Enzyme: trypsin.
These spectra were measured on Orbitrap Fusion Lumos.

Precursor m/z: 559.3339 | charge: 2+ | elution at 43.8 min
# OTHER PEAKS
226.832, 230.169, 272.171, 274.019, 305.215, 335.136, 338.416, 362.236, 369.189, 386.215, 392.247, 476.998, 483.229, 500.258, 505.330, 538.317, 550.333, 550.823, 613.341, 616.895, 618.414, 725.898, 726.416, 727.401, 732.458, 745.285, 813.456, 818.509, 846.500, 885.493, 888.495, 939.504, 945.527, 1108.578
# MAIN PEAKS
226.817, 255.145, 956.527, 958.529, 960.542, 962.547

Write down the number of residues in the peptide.
Peptide length = 7 residues.

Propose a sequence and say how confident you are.
[TMTpro]-SLINNPR
Probability correct: 99%

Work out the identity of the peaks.
255.15: y2-17, 272.17: y2, 305.22: cleaved tag, 369.19: y3-17, 386.22: y3, 392.25: b1, 483.23: y4-17, 500.26: y4, 505.33: b2, 550.33: prec-18^2, 550.82: prec-17^2, 613.34: y5, 618.41: b3, 732.46: b4, 818.51: a5, 846.50: b5